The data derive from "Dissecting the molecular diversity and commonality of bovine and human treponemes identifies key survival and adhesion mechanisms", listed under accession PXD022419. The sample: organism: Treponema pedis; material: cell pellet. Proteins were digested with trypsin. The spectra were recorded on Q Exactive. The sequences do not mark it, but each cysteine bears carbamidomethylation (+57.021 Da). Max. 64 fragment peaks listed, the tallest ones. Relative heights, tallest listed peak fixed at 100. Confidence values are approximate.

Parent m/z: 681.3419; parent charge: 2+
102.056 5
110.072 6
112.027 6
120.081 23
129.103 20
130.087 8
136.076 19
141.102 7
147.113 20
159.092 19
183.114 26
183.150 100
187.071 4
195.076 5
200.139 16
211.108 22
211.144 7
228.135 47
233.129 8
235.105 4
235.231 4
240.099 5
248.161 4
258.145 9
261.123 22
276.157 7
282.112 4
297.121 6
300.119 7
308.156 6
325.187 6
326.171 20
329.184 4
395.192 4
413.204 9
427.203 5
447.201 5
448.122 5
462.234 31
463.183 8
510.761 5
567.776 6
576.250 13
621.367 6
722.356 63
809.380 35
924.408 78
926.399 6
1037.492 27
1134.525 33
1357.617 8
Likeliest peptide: INPIDSPYWEK - 0.99
Mods: none; Molecular formula: C64H92N14O19; Monoisotopic mass: 1360.6663 Da; Precursor error: +2.2 ppm; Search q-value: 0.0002; From protein: Citrate lyase subunit beta (citE, S6A8Z0); Location: 61-71; Measured neutral mass: 1360.669 Da; Residues the ladder does not order: I1-N2, P7-Y8
Ion assignments: 183.150 int. PI-CO; 924.408 y7; 722.356 y5; 228.135 b2; 809.380 y6; 462.234 y3; 1037.492 y8; 211.108 b2-NH3; 261.123 int. PY; 326.171 int. PID; 147.113 y1; 129.103 y1-H2O; 159.092 immonium W; 136.076 immonium Y; 200.139 a2; 258.145 y2-H2O; 413.204 int. PIDS; 233.129 int. PY-CO; 463.183 int. DSPY; 130.087 y1-NH3; 211.144 int. PI; 276.157 y2; 300.119 int. DSP; 567.776 y9^2; 308.156 b3-NH3; 325.187 b3; 447.201 int. PYW; 102.056 immonium E